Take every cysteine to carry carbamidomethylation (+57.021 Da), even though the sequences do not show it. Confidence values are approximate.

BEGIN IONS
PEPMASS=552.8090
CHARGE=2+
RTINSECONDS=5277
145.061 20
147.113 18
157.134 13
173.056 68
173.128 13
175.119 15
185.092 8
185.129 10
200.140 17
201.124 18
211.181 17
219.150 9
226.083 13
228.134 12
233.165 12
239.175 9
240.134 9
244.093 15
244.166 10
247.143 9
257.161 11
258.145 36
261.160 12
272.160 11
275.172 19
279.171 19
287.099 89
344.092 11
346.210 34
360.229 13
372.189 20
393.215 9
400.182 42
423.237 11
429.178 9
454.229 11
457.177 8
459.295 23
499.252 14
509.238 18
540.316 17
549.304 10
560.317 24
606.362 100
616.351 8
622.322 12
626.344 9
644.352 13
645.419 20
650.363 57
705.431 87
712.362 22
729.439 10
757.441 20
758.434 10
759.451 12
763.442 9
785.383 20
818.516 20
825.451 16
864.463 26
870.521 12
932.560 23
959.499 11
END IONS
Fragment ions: 147.113 is y1 | 275.172 is y2 | 346.210 is y3 | 459.295 is y4 | 606.362 is y5 | 705.431 is y6 | 818.516 is y7 | 932.560 is y8 | 173.056 is b1 | 287.099 is b2 | 400.182 is b3 | 499.252 is b4 | 257.161 is y2-H2O | 258.145 is y2-NH3 | 145.061 is a1 | 372.189 is a3 | 157.134 is internal LA-CO | 185.129 is internal LA | 200.140 is internal NL-CO | 219.150 is internal VF-CO | 228.134 is internal NL | 233.165 is internal FL-CO | 247.143 is internal VF | 261.160 is internal FL | 360.229 is internal LVF
First choice: [Carbamyl]-ENLVFLAQK
Match confidence: 99%
Alternative assignments: none found
Formula: C50H81N13O15
Error: +5.4 ppm
Measured neutral mass: 1103.603 Da
Residues whose order the peaks leave open: none

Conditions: The sample material stems from Homo sapiens. Experimental condition: strain: NB4; material: cells; medium: RPMI-1640; method: label-free nanoLC-MS/MS, Q Exactive, Top10 HCD. Digestion protease: trypsin. Fragmentation was done with HCD.